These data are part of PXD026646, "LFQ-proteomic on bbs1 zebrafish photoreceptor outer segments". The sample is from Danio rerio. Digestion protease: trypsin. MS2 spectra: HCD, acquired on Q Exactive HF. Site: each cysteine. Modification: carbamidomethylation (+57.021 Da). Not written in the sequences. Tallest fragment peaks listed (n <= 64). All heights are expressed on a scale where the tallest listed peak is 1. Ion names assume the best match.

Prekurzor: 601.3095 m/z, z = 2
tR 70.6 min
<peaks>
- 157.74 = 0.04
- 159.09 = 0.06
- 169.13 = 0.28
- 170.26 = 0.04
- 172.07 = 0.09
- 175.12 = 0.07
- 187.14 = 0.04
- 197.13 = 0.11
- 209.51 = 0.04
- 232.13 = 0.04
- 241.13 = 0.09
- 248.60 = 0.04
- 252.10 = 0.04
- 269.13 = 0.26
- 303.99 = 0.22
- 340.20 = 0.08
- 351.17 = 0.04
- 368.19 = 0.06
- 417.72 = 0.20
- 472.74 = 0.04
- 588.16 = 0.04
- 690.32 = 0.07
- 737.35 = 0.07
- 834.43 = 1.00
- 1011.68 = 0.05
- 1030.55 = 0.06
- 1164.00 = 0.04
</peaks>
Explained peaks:
| m/z | ion |
|---|---|
| 834.43 | y6 |
| 169.13 | internal-PV-CO |
| 269.13 | b3 |
| 417.72 | y6^2 |
| 197.13 | internal-PV |
| 172.07 | b2 |
| 241.13 | a3 |
| 340.20 | a4 |
| 175.12 | y1 |
| 1030.55 | y8 |
| 159.09 | immonium W |
| 368.19 | b4 |
| 252.10 | b3-NH3 |
| 351.17 | b4-NH3 |
Suggested sequence: GNPVPTFQWR
Confidence: probable, 90%
Next best: none close
PTMs: none; Molecular formula: C56H80N16O14; Precursor mass error: +0.4 ppm; Intensity explained: 77%; Cleavages seen: 4 of 9; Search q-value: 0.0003; From protein: Neural cell adhesion molecule L1 (nfasca, A0AB32U331); Organism: Danio rerio; Precursor neutral mass: 1200.604 Da